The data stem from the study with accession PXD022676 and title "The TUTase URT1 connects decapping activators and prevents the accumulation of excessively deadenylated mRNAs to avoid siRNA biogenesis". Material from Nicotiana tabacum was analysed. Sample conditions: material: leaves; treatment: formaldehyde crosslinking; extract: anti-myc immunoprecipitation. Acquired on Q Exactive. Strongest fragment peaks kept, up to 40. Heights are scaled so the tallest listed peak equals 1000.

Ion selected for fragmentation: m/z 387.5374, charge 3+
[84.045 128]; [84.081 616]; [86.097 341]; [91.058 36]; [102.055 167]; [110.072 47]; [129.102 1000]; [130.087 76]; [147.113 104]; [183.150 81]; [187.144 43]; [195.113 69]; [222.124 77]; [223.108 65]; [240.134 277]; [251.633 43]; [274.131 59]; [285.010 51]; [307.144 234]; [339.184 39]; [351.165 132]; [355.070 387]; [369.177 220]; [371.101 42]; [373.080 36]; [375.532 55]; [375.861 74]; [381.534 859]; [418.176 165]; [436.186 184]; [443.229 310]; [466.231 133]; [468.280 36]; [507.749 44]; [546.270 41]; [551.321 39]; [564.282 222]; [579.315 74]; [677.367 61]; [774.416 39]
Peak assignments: y1+ = 147.113 | y2+ = 307.144 | y3+ = 436.186 | y4+ = 564.282 | y5+ = 677.367 | y5++ = 339.184 | y6+ = 774.416 | b8++ = 507.749 | y1-H2O+ = 129.102 | y1-NH3+ = 130.087 | y3-H2O+ = 418.176 | y4-H2O+ = 546.270 | y4-NH3++ = 274.131 | y7-H2O++ = 443.229 | b2-H2O+ = 240.134 | b3-H2O+ = 369.177 | b4-H2O+ = 466.231 | b5-H2O+ = 579.315 | a1+ = 102.055 | parent-H2O+++ = 381.534 | internal-KEPL = 468.280 | Imm-E-H2O = 84.045 | Imm-K-NH3 = 84.081 | Imm-L/I = 86.097
Possible sequences:
  EKEPLKEC[+57.0215]K | 99%
Modifications: carbamidomethylation on C8
Elemental formula: C49H85N13O17S
Calculated monoisotopic mass: 1159.5907 Da
Intensity explained: 81%
Order taken from the database: E1-E3